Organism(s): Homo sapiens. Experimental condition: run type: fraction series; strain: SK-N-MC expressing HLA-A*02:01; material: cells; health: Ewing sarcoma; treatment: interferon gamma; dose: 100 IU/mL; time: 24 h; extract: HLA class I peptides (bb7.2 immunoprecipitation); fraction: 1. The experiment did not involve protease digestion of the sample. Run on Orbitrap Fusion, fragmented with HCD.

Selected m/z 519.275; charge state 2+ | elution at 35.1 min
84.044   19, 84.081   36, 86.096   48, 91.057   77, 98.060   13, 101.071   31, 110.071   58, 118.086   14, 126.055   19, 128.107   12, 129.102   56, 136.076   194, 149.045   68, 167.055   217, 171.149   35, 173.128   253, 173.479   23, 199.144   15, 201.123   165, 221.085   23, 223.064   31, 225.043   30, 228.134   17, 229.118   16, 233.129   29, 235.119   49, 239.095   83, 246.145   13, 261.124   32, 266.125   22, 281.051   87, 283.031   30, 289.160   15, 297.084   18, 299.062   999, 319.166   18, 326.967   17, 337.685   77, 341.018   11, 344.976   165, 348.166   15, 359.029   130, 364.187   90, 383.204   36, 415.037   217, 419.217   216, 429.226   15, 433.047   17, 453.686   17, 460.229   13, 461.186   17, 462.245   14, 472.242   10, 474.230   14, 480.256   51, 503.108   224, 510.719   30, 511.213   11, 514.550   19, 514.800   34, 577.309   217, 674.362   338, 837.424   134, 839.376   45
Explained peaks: 118.086: y1 +V; 246.145: y2 +Q; 383.204: y3 +H; 480.256: y4 +P; 577.309: y5 +P; 289.160: y5^2; 674.362: y6 +P; 337.685: y6^2; 837.424: y7 +Y; 419.217: y7^2; 201.123: b2 +TV; 364.187: b3 +Y; 228.134: y2-H2O; 229.118: y2-NH3; 462.245: y4-H2O; 173.128: a2; 429.226: int. PPPH; 460.229: int. PPHQ; 84.044: Q-NH3 immonium; 101.071: Q immonium; 110.071: H immonium; 136.076: Y immonium
Likeliest peptide: TVYPPPHQV (0.99)
Modified residues: none | Elemental formula: C49H72N12O13 | Explained intensity: 39% | Bond coverage: 7 of 8 | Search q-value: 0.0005 | Protein's organism: Homo sapiens